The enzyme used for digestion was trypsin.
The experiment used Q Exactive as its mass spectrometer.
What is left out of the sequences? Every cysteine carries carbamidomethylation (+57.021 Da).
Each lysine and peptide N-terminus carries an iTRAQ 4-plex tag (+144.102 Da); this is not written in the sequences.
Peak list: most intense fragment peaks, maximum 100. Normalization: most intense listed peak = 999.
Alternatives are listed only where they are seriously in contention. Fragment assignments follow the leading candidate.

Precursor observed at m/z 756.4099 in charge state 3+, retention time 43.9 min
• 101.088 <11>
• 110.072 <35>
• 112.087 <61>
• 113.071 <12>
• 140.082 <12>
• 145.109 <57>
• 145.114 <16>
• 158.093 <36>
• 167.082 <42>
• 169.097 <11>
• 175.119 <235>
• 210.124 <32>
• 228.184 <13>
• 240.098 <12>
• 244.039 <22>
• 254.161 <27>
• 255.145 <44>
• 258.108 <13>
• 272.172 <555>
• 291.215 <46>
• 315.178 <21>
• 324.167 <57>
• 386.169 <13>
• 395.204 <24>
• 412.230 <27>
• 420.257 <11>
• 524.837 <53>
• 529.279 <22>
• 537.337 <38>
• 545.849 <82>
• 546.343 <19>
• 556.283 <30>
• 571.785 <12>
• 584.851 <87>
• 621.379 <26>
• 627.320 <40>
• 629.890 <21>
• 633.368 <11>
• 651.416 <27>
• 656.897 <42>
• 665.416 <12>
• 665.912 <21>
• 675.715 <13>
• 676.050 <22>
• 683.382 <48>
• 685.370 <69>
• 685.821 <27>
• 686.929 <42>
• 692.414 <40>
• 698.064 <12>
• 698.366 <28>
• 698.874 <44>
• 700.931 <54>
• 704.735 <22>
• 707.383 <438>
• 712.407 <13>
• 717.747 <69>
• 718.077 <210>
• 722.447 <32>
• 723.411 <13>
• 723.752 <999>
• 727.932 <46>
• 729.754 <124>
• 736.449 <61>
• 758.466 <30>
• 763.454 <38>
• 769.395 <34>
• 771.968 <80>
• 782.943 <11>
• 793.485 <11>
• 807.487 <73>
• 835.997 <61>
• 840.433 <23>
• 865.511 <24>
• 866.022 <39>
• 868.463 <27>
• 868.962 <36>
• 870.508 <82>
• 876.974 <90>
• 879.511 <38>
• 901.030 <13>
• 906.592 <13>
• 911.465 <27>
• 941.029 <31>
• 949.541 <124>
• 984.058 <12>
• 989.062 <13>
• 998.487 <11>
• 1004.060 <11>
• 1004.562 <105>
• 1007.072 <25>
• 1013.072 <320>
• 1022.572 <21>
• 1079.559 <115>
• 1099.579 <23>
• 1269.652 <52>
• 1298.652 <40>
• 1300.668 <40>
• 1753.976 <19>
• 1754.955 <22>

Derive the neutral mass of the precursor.
2266.208 Da, from (m/z − 1.00728) × 3.

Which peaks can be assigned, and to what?
m/z 112.087: immonium R-NH3
m/z 145.109: tag ion
m/z 158.093: y1-NH3
m/z 169.097: int PA
m/z 175.119: y1
m/z 254.161: y2-H2O
m/z 255.145: y2-NH3
m/z 272.172: y2
m/z 412.230: y4-H3PO4
m/z 537.337: b6-NH3(2+)
m/z 545.849: b6(2+)
m/z 556.283: y6-H3PO4
m/z 621.379: b8-NH3(2+)
m/z 627.320: y7-H3PO4
m/z 629.890: b8(2+)
m/z 656.897: b9-NH3(2+)
m/z 665.416: b9(2+)
m/z 692.414: b10-NH3(2+)
m/z 700.931: b10(2+)
m/z 723.752: parent-H3PO4(3+)
m/z 727.932: b11-NH3(2+)
m/z 736.449: b11(2+)
m/z 763.454: b12-NH3(2+)
m/z 769.395: y9-H3PO4
m/z 771.968: b12(2+)
m/z 782.943: y16-H3PO4(2+)
m/z 807.487: b13(2+)
m/z 835.997: b14(2+)
m/z 840.433: y10-H3PO4
m/z 870.508: b15-H2O(2+)
m/z 876.974: y18-H3PO4(2+)
m/z 879.511: b15(2+)
m/z 911.465: y11-H3PO4
m/z 949.541: b17-H3PO4(2+)
m/z 1079.559: y13-H3PO4

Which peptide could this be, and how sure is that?
KGMGKRPAAAAAAGSAS[Phospho]PR
ID confidence: 98%
Lower-ranked matches: none found

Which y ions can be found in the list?
y1 and y2.

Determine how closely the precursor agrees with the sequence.
The calculated value is m/z 756.4104, and the resulting error is -0.7 ppm.